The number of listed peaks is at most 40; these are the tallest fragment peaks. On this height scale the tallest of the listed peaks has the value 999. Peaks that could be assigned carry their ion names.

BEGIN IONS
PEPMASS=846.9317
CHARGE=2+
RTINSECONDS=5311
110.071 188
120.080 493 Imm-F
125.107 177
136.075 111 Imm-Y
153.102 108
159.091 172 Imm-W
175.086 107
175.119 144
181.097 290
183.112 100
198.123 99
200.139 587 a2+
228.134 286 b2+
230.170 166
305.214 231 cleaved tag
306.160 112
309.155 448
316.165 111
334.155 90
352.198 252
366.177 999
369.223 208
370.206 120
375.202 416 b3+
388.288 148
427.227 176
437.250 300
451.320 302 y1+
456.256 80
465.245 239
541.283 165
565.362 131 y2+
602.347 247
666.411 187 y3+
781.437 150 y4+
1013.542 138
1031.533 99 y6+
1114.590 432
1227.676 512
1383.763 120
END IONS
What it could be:
1. NLFWTSYDTNK[TMTpro] (prob. 99%)
Modifications: a TMTpro tag on K11
Elemental formula: C72[13C]7H114N16[15N]2O23
Theoretical neutral mass: 1691.8480 Da
Precursor error: +0.5 ppm
Residues whose order the peaks leave open: N1-L2, W4-T5, S6-Y7

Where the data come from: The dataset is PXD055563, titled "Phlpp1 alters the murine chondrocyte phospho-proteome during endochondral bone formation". Sample from Mus musculus. Protease used: trypsin. Source instrument: Orbitrap Fusion Lumos.